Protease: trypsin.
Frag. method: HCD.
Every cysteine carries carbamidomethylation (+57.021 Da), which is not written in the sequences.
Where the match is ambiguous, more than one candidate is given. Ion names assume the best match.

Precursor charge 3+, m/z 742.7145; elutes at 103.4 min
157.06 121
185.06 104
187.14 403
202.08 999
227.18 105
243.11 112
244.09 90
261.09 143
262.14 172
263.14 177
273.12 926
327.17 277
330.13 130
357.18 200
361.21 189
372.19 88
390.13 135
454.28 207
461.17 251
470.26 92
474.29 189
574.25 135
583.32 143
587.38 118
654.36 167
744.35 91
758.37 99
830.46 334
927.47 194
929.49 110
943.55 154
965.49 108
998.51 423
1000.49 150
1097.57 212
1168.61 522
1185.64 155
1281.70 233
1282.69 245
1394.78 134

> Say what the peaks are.
b2-NH3 185.06, b2 202.08, internal LL 227.18, internal ME 261.09, b3 273.12, internal EEA 330.13, b4 372.19, internal MEE 390.13, y4 454.28, internal MEEA 461.17, y5 583.32, y6 654.36, y8 927.47, y9 998.51, y10 1097.57, y11 1168.61, y12 1281.70, y12 M+1 1282.69, y13 1394.78

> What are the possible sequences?
SNAVMEEALLAVACLAEHLGK
Confidence in the match: secure

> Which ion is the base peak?
It is b2 at m/z 202.08: the first 2 residues (SN), charge 1+.

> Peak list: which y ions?
y4, y5, y6, y8, y9, y10, y11, y12 and y13.